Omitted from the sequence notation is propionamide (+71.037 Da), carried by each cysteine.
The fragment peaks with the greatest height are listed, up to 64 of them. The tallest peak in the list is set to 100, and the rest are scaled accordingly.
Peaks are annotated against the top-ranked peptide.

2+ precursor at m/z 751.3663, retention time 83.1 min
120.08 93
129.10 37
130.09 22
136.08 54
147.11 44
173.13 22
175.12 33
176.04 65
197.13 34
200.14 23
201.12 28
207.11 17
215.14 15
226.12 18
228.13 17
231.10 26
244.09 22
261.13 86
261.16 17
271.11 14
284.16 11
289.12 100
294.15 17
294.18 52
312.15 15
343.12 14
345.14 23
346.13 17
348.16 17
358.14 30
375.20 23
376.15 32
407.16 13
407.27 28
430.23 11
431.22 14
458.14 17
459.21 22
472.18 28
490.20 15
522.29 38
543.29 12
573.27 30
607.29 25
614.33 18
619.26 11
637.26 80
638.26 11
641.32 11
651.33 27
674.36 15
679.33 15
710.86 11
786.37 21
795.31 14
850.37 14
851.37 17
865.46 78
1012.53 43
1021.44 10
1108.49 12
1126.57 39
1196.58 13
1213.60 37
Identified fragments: 147.11 = y1 +K; 294.18 = y2 +F; 407.27 = y3 +L; 522.29 = y4 +D; 651.33 = y5 +E; 865.46 = y7 +LT; 1012.53 = y8 +F; 1126.57 = y9 +N; 1213.60 = y10 +S; 176.04 = b1 +[+27.9949]-M[+15.9949]; 289.12 = b2 +L; 376.15 = b3 +S; 490.20 = b4 +N; 637.26 = b5 +F; 129.10 = y1-H2O; 130.09 = y1-NH3; 1196.58 = y10-NH3; 271.11 = b2-H2O; 312.15 = b3-CH4SO; 358.14 = b3-H2O; 472.18 = b4-H2O; 573.27 = b5-CH4SO; 619.26 = b5-H2O; 261.13 = a2; 348.16 = a3; 173.13 = internal-LS-CO; 197.13 = internal-LT-H2O; 201.12 = internal-LS; 215.14 = internal-LT; 231.10 = internal-TE; 375.20 = internal-NFL; 120.08 = F immonium
Possible sequences:
- [+27.9949]-M[+15.9949]LSNFLTEDLFK, probability 0.90
Formula: C68H104N14O22S
Monoisotopic mass: 1500.7170 Da
Error: +0.7 ppm
Cleavages seen: 10 of 11
Precursor neutral mass: 1500.718 Da
Order not fixed by the main ion series: L6-T7

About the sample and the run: Sample from Bos taurus. Recorded for this sample: strain: German Holstein; material: kidney cortex and medulla; medium: total mixed ration, 15% crude protein. Protein cleavage by trypsin. MS/MS acquired on Q Exactive HF.